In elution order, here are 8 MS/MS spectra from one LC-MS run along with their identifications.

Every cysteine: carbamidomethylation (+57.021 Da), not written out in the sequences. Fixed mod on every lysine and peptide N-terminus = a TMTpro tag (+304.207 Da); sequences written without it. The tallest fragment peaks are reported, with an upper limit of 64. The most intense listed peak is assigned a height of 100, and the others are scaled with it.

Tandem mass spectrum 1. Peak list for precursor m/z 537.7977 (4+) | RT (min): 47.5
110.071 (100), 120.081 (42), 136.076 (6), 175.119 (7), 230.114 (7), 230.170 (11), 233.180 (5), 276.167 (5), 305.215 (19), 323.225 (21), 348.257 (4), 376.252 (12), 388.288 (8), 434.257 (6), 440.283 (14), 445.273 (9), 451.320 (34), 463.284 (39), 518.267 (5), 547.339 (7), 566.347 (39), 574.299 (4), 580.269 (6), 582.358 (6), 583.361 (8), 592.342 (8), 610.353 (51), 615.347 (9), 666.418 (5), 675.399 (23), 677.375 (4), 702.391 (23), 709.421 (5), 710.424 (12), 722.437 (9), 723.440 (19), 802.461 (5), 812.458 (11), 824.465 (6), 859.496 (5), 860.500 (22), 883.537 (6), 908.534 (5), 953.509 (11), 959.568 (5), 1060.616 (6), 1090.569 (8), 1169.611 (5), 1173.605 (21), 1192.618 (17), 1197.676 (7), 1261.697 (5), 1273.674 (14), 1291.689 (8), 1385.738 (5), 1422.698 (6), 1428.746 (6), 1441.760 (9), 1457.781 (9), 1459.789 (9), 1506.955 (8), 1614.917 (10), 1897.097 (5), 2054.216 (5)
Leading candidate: ASFVNEHTVHGVDK 0.99
Theoretical neutral mass: 2147.1620 Da
Cleavages seen: 8 of 13
Peaks accounted for:
451.320	y1
566.347	y2
722.437	y4
859.496	y5
376.252	b1
463.284	b2
610.353	b3
709.421	b4
445.273	b2-H2O
592.342	b3-H2O
348.257	a1
582.358	a3
110.071	imm(H)
120.081	imm(F)
305.215	whole tag

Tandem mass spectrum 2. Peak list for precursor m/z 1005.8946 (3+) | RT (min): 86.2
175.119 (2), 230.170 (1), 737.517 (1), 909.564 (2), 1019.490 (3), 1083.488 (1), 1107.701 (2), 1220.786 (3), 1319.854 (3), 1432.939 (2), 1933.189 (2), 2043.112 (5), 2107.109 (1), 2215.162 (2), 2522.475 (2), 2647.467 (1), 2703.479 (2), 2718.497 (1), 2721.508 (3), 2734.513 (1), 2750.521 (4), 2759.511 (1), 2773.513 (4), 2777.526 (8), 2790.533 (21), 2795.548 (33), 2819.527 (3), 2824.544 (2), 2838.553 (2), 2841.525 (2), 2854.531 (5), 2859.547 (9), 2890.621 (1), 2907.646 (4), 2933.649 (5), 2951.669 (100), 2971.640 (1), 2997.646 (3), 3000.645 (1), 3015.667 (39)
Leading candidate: KGDVVIVLTGWRPGSGFTNTM(ox)R 0.90
Theoretical neutral mass: 3014.6621 Da
Cleavages seen: 8 of 21
Peaks accounted for:
175.119	y1
1083.488	y10
2107.109	y19
737.517	b1
909.564	b3
1107.701	b5
1220.786	b6
1319.854	b7
1432.939	b8
1933.189	b12
1019.490	y10-CH4SO
2043.112	y19-CH4SO
2215.162	y21-CH4SO
2824.544	b21-NH3
3015.667	parent

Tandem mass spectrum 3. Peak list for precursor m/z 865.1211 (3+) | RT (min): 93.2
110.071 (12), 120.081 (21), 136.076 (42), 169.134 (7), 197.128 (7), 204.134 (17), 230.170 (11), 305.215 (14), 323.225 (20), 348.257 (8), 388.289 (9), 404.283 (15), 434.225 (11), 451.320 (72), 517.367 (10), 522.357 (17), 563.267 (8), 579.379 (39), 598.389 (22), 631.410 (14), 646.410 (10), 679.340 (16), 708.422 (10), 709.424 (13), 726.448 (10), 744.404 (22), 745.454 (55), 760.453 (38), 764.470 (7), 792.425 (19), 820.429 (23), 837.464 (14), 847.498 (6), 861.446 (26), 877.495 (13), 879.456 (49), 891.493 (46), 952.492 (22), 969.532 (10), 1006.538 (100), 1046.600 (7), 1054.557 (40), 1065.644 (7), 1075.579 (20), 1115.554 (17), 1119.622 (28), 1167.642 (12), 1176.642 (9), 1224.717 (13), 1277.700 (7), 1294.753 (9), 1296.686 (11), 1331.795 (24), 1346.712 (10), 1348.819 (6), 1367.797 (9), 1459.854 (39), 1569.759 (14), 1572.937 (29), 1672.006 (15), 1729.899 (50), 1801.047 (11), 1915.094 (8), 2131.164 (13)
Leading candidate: MENLSPVYSGLENEQFK 0.99
Theoretical neutral mass: 2592.3391 Da
Cleavages seen: 8 of 16
Peaks accounted for:
451.320	y1
598.389	y2
726.448	y3
969.532	y5
679.340	b3
792.425	b4
879.456	b5
1075.579	b7
709.424	y3-NH3
861.446	b5-H2O
120.081	imm(F)
136.076	imm(Y)
305.215	whole tag

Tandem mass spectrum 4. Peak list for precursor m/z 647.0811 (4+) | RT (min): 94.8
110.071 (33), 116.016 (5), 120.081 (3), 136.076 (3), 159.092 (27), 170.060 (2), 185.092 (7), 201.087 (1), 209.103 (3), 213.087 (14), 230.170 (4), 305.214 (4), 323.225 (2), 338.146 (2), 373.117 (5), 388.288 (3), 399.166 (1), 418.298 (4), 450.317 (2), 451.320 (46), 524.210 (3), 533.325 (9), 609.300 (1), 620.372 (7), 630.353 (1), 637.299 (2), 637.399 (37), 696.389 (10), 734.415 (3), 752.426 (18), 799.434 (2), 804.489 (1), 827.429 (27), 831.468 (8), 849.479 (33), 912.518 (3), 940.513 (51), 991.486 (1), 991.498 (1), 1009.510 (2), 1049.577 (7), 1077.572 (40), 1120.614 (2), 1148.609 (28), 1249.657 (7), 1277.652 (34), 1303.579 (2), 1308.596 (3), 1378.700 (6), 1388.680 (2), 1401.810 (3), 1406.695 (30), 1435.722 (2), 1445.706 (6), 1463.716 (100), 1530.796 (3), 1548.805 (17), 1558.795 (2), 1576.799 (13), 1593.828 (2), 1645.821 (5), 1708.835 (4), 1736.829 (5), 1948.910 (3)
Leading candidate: IDYMLHAEEGLCPDWK 0.99
Theoretical neutral mass: 2584.2951 Da
Cleavages seen: 15 of 15
Peaks accounted for:
451.320	y1
637.399	y2
752.426	y3
849.479	y4
1009.510	y5
418.298	b1
533.325	b2
696.389	b3
827.429	b4
940.513	b5
1077.572	b6
1148.609	b7
1277.652	b8
1406.695	b9
1463.716	b10
1576.799	b11
1736.829	b12
1948.910	b14
620.372	y2-NH3
734.415	y3-H2O
831.468	y4-H2O
991.498	y5-H2O
1388.680	b9-H2O
1445.706	b10-H2O
1558.795	b11-H2O
799.434	a4
912.518	a5
1049.577	a6
1120.614	a7
1249.657	a8
1378.700	a9
1435.722	a10
1548.805	a11
1708.835	a12
185.092	internal PD-CO
201.087	internal AE
209.103	internal HA
213.087	internal PD
338.146	internal HAE
373.117	internal CPD
399.166	internal PDW
110.071	imm(H)
136.076	imm(Y)
159.092	imm(W)
305.214	whole tag

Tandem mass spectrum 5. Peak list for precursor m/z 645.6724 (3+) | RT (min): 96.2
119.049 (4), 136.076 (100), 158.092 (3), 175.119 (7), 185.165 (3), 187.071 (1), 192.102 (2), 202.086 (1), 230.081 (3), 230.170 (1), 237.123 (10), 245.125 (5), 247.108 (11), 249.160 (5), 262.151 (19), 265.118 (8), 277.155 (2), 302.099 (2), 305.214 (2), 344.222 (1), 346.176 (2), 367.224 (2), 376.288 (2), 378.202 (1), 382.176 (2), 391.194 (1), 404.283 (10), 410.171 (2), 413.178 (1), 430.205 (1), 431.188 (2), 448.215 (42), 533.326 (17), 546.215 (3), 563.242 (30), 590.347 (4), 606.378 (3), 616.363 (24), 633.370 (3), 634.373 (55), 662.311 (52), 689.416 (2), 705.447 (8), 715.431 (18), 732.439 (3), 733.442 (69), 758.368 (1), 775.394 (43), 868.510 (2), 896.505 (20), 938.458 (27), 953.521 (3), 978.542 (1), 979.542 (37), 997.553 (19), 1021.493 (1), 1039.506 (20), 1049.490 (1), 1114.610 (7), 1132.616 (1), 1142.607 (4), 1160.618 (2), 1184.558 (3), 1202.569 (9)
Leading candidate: VETVYTYLVDGESR 0.99
Theoretical neutral mass: 1933.9958 Da
Cleavages seen: 13 of 13
Peaks accounted for:
175.119	y1
262.151	y2
391.194	y3
448.215	y4
563.242	y5
662.311	y6
775.394	y7
938.458	y8
1039.506	y9
1202.569	y10
404.283	b1
533.326	b2
634.373	b3
733.442	b4
896.505	b5
997.553	b6
1160.618	b7
158.092	y1-NH3
245.125	y2-NH3
430.205	y4-H2O
431.188	y4-NH3
546.215	y5-NH3
758.368	y7-NH3
1021.493	y9-H2O
1184.558	y10-H2O
616.363	b3-H2O
715.431	b4-H2O
979.542	b6-H2O
1142.607	b7-H2O
376.288	a1
606.378	a3
705.447	a4
868.510	a5
1132.616	a7
187.071	internal GE
237.123	internal YT-CO
247.108	internal YT-H2O
249.160	internal YL-CO
265.118	internal YT
277.155	internal YL
302.099	internal DGE
378.202	internal TYL
136.076	imm(Y)
305.214	whole tag

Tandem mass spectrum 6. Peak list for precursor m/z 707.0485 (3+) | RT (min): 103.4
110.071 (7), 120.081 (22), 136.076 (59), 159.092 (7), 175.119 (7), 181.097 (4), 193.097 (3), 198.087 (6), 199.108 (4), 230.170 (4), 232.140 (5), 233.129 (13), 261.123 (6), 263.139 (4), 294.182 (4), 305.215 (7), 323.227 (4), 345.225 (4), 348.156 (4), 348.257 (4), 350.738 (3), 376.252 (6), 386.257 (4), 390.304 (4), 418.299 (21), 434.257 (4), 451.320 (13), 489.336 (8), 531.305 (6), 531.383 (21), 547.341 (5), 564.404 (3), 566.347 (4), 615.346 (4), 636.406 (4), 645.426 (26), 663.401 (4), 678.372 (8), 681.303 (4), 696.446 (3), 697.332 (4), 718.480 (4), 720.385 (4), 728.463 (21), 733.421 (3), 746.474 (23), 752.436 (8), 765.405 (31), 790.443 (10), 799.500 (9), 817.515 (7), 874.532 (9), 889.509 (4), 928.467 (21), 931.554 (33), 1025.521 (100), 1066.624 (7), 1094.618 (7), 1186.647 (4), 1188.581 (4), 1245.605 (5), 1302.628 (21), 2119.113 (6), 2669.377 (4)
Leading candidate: LLNTAGGYPYSFWIGR 0.99
Theoretical neutral mass: 2118.1223 Da
Cleavages seen: 15 of 15
Peaks accounted for:
175.119	y1
232.140	y2
345.225	y3
531.305	y4
678.372	y5
765.405	y6
928.467	y7
1025.521	y8
1188.581	y9
1245.605	y10
1302.628	y11
418.299	b1
531.383	b2
645.426	b3
746.474	b4
817.515	b5
874.532	b6
931.554	b7
1094.618	b8
728.463	b4-H2O
799.500	b5-H2O
390.304	a1
718.480	a4
1066.624	a8
233.129	internal YP-CO
261.123	internal YP
348.156	internal PYS
681.303	internal PYSFW
120.081	imm(F)
136.076	imm(Y)
159.092	imm(W)
305.215	whole tag

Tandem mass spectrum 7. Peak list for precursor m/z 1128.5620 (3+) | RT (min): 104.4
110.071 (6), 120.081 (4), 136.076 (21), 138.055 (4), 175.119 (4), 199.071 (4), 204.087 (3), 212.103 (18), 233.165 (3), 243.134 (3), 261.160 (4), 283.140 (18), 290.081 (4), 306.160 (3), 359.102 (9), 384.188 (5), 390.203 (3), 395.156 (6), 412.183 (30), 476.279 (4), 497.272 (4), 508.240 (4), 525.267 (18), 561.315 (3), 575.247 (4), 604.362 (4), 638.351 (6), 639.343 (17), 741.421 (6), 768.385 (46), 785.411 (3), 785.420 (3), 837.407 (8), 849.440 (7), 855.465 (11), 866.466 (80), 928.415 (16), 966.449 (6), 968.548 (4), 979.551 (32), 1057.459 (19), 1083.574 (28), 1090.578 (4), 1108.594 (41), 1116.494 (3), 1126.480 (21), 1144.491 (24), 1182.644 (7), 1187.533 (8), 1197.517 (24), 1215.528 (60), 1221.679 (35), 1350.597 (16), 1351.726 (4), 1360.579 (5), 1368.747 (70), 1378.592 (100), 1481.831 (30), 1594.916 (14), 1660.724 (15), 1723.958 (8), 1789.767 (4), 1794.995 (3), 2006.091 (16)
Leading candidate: GGGYECESAYPNAELIFLEIPNIHVMR 0.99
Theoretical neutral mass: 3382.6651 Da
Cleavages seen: 19 of 26
Peaks accounted for:
175.119	y1
306.160	y2
866.466	y7
979.551	y8
1108.594	y9
1221.679	y10
1368.747	y11
1481.831	y12
741.421	y12++
1594.916	y13
1723.958	y14
1794.995	y15
2006.091	y17
476.279	b3
639.343	b4
768.385	b5
928.415	b6
1057.459	b7
1144.491	b8
1215.528	b9
1378.592	b10
1660.724	b13
1789.767	b14
638.351	y5-NH3
849.440	y7-NH3
1090.578	y9-H2O
1351.726	y11-NH3
1126.480	b8-H2O
1197.517	b9-H2O
1360.579	b10-H2O
1116.494	a8
1187.533	a9
1350.597	a10
212.103	internal PN
233.165	internal IF-CO
243.134	internal EL
261.160	internal IF
283.140	internal PNA
290.081	internal EC
390.203	internal FLE
412.183	internal PNAE
525.267	internal PNAEL
561.315	internal PNIHV
110.071	imm(H)
120.081	imm(F)
136.076	imm(Y)

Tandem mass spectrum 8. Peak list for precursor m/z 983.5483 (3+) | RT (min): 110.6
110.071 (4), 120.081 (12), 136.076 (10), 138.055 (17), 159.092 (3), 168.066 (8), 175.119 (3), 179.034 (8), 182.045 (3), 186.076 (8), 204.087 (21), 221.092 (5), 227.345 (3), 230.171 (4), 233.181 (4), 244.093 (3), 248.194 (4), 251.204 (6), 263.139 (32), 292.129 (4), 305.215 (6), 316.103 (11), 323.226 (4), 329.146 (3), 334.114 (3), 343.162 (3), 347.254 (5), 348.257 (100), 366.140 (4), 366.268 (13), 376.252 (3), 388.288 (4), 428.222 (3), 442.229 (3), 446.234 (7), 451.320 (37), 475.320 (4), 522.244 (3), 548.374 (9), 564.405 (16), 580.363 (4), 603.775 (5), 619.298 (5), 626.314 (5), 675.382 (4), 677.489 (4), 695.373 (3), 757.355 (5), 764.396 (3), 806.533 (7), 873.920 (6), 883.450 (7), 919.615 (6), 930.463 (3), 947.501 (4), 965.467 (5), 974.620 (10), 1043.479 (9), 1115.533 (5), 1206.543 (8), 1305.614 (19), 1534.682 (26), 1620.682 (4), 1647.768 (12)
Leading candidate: SEASGFCYVNDIVLAVLELLK 0.99
Theoretical neutral mass: 2947.6226 Da
Cleavages seen: 11 of 20
Peaks accounted for:
451.320	y1
564.405	y2
677.489	y3
806.533	y4
919.615	y5
883.450	b6
1043.479	b7
1206.543	b8
1305.614	b9
1534.682	b11
1647.768	b12
292.129	internal SGF
329.146	internal VND
343.162	internal NDI
442.229	internal VNDI
120.081	imm(F)
136.076	imm(Y)
305.215	whole tag

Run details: Sample origin: Rattus norvegicus. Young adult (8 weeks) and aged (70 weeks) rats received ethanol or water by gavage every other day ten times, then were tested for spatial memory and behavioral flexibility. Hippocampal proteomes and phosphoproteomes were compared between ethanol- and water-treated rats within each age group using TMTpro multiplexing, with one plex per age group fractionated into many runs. Experimental condition: material: hippocampus; time: young adult (8 weeks old at start); tmt mix: ethanol gavage and water gavage rats; fraction: 1. The proteins underwent trypsin digestion. The instrument was Q Exactive HF.